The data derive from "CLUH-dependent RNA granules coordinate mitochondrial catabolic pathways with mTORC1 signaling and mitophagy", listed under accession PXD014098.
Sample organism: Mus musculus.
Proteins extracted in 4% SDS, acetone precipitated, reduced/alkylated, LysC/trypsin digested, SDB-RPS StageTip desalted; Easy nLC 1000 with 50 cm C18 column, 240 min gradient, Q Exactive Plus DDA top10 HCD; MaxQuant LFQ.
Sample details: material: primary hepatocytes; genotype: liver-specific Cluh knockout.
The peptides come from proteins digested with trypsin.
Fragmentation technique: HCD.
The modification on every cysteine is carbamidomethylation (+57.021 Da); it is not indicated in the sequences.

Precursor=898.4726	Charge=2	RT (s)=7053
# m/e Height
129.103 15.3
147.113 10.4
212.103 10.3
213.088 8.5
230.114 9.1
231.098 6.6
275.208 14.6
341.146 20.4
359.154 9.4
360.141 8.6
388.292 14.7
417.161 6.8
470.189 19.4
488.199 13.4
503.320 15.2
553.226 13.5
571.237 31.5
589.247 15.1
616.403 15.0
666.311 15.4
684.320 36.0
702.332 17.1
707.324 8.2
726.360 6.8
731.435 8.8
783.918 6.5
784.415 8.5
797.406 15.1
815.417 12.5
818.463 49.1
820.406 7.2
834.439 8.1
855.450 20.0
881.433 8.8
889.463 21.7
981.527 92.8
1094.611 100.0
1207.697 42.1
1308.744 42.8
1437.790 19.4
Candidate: AGTEETILYSDIDLKK, probability 0.99
Chemical formula: C79H130N18O29
Calculated mass: 1794.9251 Da
Matched intensity: 90%
Bonds covered: 14 of 15
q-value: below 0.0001
Source protein: Omega-amidase NIT2 (Nit2, Q9JHW2)
Residues: 235-250
Precursor neutral mass: 1794.931 Da
Identified fragments:
m/z 129.103: y1-H2O
m/z 147.113: y1
m/z 212.103: b3-H2O
m/z 213.088: internal-TE-H2O
m/z 230.114: b3
m/z 231.098: internal-TE
m/z 275.208: y2
m/z 341.146: b4-H2O
m/z 359.154: b4
m/z 360.141: internal-TEE
m/z 388.292: y3
m/z 417.161: internal-GTEE
m/z 470.189: b5-H2O
m/z 488.199: b5
m/z 503.320: y4
m/z 571.237: b6-H2O
m/z 589.247: b6
m/z 616.403: y5
m/z 684.320: b7-H2O
m/z 702.332: b7
m/z 731.435: y6
m/z 783.918: y13++
m/z 784.415: y13++ isotope
m/z 797.406: b8-H2O
m/z 815.417: b8
m/z 818.463: y7
m/z 834.439: y14++
m/z 889.463: precursor-H2O++
m/z 981.527: y8
m/z 1094.611: y9
m/z 1207.697: y10
m/z 1308.744: y11
m/z 1437.790: y12